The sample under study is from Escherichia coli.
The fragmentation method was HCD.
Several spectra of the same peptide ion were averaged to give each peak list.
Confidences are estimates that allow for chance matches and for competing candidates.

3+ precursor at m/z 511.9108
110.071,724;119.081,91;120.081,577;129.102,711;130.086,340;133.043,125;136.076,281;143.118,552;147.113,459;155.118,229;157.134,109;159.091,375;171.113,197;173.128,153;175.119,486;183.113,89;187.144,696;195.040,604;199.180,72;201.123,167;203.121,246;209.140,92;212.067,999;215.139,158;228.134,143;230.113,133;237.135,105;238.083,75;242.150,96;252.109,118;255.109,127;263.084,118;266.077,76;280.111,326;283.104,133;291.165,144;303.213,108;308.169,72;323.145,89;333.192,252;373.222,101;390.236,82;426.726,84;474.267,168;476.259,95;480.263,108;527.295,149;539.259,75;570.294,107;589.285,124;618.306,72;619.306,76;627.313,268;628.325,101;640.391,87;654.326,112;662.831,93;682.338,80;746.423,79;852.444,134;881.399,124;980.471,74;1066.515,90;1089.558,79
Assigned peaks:
- y1, 175.119
- y3, 373.222
- y4, 474.267
- y7, 881.399
- y8, 980.471
- a2, 201.123
- immonium H, 110.071
- immonium Y, 136.076
First choice: IN(+0.98)TSHVEYDTPTR, confident
Mods: deamidation on N2
Molecular formula: C65H100N18O25
Bond coverage: 5 of 12
Residues the ladder does not order: I1-H5, E7-D9, P11-T12